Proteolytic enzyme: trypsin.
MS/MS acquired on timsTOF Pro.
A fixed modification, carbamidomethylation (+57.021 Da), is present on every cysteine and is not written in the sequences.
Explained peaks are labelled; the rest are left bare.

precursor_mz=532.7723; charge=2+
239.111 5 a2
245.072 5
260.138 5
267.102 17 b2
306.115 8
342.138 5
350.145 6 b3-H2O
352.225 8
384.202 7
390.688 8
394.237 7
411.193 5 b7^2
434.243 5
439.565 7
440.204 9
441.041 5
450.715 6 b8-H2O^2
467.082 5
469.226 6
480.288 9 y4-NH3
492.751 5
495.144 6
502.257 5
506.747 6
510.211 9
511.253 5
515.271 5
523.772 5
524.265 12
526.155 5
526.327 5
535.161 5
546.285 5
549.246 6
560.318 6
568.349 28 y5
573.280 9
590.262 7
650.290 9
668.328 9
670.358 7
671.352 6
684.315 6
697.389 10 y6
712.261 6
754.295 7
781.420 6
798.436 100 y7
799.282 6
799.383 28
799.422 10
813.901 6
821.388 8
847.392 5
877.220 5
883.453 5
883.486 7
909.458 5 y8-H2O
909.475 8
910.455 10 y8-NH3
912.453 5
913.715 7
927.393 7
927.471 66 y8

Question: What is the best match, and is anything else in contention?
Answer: HETEAPRPK - near certain, 99%

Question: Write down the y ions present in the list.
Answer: y5, y6, y7 and y8.